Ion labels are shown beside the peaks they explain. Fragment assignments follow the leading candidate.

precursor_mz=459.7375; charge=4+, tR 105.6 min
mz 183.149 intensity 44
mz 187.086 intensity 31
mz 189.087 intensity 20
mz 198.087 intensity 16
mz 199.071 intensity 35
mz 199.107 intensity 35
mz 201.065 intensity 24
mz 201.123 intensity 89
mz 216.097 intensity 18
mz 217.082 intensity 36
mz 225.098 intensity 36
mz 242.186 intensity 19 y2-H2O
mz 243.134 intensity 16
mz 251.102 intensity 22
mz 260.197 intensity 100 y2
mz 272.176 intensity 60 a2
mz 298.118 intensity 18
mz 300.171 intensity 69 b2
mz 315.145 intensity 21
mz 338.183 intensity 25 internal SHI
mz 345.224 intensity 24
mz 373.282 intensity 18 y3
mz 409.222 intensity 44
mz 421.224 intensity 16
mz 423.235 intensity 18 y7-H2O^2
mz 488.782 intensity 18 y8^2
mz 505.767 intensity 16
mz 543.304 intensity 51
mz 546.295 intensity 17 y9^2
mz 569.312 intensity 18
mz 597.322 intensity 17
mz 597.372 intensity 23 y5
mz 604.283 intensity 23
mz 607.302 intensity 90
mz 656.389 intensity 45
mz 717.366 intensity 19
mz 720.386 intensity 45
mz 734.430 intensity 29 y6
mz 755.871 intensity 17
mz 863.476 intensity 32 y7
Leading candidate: LWQSETDIEHSHILK [very strong, 99%]
Formula: C82H126N22O26
Error: -0.3 ppm
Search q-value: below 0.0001
Protein: Alanine--tRNA ligase (alaS, Q8KG04)
Observed mass: 1834.921 Da
Order taken from the database: L1-W2, Q3-T6, S11-H12, L14-K15

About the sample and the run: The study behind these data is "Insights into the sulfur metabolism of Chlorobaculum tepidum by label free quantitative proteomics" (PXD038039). Taxon: Chlorobaculum tepidum TLS. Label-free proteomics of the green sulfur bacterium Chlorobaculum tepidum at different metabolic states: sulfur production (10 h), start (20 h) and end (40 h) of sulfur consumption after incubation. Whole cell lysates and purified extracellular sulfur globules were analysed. The sample: material: whole cell lysate; time: 20 hours post incubation. The digesting enzyme was trypsin. Ions fragmented via HCD.